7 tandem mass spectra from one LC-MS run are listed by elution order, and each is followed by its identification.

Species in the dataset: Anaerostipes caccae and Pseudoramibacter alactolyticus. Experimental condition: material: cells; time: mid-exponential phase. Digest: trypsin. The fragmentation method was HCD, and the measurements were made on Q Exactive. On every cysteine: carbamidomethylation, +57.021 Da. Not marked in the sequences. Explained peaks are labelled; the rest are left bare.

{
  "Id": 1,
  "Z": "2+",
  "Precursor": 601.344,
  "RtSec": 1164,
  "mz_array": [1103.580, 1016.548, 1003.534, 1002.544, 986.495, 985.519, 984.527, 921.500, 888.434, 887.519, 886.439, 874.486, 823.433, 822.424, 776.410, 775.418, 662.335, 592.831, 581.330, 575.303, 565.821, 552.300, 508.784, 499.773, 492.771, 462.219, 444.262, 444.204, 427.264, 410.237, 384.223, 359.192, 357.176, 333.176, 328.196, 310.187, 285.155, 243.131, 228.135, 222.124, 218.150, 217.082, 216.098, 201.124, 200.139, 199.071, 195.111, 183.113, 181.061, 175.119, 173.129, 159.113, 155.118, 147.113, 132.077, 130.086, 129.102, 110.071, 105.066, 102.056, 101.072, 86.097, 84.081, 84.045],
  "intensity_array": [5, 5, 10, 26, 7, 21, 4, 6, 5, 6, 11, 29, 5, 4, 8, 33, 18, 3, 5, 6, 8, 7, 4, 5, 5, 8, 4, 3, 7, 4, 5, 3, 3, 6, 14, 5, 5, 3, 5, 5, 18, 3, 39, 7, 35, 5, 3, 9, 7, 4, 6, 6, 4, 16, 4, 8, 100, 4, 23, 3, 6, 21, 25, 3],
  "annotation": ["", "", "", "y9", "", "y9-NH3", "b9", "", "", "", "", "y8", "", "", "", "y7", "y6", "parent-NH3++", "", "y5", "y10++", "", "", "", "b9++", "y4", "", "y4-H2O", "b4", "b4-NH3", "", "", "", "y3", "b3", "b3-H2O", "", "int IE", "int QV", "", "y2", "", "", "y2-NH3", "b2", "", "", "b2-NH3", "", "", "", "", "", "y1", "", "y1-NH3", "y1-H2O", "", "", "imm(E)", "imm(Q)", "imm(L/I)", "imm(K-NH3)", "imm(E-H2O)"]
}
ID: AKQVISIEDAK
Match probability: 99%
Explained intensity: 67% | Protein: GroES-like protein (ANACAC_00867, B0MBE0) | Position in protein: 228-238 | Organism: Anaerostipes caccae

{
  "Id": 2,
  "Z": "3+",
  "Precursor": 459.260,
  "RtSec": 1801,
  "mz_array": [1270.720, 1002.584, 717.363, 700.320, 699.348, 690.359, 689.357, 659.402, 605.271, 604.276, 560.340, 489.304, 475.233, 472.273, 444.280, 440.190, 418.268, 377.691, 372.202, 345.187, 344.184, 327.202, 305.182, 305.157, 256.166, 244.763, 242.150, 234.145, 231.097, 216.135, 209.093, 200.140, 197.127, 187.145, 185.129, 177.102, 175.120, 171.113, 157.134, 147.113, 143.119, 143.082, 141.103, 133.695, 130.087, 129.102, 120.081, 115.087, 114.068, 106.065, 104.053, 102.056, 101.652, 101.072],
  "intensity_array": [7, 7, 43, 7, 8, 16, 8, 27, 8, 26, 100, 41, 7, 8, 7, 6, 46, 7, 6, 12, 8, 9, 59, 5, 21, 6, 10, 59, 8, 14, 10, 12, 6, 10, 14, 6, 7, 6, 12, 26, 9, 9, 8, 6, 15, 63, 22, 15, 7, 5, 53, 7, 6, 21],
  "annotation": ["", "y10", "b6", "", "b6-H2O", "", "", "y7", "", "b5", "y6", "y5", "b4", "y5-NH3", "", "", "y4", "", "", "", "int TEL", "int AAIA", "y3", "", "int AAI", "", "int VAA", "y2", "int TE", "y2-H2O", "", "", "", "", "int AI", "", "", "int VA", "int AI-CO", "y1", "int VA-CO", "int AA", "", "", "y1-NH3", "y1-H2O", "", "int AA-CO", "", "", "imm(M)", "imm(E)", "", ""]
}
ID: MNKTELVAAIASK
Match probability: 99%
Explained intensity: 77% | Protein: DNA-binding protein HU (hup, B0MEU3) | Position in protein: 1-13 | Organism: Anaerostipes caccae

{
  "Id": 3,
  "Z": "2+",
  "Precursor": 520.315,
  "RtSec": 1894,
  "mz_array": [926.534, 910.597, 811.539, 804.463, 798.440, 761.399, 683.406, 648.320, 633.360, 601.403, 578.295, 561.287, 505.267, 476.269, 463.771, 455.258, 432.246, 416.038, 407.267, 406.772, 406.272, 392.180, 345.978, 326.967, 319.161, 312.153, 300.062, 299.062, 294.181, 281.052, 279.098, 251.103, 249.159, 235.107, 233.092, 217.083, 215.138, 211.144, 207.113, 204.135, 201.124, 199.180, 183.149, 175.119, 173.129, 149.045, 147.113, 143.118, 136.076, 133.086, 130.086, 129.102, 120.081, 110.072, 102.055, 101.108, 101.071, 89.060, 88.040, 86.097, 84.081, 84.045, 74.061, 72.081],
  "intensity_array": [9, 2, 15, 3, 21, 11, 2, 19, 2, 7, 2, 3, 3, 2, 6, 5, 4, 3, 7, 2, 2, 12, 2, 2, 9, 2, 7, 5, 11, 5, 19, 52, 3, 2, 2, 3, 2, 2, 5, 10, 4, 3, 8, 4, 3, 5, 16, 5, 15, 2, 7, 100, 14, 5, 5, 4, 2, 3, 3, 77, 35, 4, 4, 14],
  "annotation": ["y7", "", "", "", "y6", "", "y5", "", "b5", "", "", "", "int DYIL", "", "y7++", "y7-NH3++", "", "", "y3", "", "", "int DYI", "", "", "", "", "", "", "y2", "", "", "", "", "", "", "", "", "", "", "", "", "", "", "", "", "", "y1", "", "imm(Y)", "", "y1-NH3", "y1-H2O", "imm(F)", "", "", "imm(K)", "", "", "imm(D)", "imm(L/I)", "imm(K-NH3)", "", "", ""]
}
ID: IKDYILFK
Match probability: 99%
Explained intensity: 55% | Protein: Hsp90 protein (ANACAC_01070, B0MBQ0) | Position in protein: 437-444 | Organism: Anaerostipes caccae

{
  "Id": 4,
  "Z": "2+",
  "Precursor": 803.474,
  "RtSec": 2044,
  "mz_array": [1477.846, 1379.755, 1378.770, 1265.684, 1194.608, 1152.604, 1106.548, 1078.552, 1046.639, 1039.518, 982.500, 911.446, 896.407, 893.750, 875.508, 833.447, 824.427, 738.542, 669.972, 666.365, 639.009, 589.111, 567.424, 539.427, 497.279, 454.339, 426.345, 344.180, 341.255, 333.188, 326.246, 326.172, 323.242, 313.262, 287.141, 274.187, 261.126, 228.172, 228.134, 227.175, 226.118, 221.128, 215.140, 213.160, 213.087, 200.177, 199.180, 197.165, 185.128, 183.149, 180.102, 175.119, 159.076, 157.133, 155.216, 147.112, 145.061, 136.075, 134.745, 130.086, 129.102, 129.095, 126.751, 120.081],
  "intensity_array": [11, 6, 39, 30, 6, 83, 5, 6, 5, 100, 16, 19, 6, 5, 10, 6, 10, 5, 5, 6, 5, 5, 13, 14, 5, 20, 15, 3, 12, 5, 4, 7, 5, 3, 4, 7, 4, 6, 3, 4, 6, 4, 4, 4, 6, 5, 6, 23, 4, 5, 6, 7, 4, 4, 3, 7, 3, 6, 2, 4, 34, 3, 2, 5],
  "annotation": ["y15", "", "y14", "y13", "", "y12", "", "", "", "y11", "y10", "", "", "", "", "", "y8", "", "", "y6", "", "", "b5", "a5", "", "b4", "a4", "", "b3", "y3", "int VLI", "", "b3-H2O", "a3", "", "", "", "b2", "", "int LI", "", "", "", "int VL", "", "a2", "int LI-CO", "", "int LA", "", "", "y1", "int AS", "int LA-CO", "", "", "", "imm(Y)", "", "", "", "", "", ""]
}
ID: KVLIIGASTGYGLASR
Match probability: 99%
Explained intensity: 65% | Protein: Trans-2-enoyl-CoA reductase [NADH] (fabV, B0MCC2) | Position in protein: 43-58 | Organism: Anaerostipes caccae

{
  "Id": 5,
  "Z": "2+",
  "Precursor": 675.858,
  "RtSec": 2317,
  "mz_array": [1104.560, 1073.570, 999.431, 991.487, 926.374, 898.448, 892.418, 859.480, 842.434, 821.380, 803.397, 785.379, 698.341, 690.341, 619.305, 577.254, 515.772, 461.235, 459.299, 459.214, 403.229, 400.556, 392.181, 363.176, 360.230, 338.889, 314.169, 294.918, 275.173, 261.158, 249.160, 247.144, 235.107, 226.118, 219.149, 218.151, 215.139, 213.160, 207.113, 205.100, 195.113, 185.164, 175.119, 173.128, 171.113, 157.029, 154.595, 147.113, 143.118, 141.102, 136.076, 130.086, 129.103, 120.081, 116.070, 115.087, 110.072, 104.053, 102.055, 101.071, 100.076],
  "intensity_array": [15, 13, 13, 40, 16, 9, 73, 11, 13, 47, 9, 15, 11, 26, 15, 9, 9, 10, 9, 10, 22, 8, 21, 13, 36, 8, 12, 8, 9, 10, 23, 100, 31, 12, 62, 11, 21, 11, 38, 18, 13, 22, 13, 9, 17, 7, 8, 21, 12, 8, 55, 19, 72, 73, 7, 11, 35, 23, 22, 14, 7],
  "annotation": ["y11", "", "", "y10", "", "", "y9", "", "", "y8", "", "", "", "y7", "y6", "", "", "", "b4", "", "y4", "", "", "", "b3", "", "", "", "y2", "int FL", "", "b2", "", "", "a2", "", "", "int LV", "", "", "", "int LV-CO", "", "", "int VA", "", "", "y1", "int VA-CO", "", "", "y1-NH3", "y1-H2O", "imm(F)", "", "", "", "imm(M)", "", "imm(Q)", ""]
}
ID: VFLVAMATDGAQK
Match probability: 99%
Explained intensity: 57% | Protein: Alanine--tRNA ligase (alaS, B0MDQ1) | Position in protein: 803-815 | Organism: Anaerostipes caccae

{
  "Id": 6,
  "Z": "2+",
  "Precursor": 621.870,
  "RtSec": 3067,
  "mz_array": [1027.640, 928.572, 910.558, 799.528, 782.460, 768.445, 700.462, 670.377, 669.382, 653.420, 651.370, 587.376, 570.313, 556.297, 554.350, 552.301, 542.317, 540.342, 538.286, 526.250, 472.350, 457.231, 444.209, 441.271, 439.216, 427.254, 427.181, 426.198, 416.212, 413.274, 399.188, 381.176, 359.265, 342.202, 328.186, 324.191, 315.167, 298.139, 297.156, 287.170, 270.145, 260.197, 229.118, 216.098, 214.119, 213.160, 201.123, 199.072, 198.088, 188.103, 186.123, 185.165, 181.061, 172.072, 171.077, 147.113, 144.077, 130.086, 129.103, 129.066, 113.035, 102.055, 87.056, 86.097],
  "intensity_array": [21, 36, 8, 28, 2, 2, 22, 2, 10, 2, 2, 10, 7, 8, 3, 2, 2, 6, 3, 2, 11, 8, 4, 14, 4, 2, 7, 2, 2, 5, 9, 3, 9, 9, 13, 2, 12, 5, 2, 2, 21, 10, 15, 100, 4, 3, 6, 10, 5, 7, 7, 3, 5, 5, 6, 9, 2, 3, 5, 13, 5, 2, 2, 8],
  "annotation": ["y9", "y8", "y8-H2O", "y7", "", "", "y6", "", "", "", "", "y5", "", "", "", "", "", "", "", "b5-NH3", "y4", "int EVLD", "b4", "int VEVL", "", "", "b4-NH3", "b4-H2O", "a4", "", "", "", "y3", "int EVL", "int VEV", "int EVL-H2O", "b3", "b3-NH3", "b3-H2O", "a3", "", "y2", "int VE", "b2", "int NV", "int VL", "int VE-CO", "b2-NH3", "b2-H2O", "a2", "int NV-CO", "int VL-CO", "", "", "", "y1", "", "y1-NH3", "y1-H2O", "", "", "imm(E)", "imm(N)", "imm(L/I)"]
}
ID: TNVEVLDIVLK
Match probability: 99%
Explained intensity: 77% | Protein: Electron transfer flavoprotein FAD-binding domain protein (etfA, B0MCR0) | Position in protein: 257-267 | Organism: Anaerostipes caccae

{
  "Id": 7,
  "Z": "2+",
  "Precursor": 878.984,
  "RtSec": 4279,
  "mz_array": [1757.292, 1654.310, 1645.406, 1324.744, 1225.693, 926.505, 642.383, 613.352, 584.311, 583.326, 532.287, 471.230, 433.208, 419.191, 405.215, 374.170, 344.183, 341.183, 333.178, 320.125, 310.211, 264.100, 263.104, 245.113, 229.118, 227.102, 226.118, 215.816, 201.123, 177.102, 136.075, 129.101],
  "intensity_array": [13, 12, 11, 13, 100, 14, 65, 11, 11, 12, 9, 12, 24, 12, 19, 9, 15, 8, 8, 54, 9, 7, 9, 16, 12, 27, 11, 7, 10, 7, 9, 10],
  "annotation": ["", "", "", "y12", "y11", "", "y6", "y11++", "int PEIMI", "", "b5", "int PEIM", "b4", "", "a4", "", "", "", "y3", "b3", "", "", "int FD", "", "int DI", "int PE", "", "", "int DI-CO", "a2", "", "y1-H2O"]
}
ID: GFDIVPEIMIPLVGEK
Match probability: 90%
Explained intensity: 71% | Protein: Pyruvate, phosphate dikinase (ppdK, B0MAG9) | Position in protein: 696-711 | Organism: Anaerostipes caccae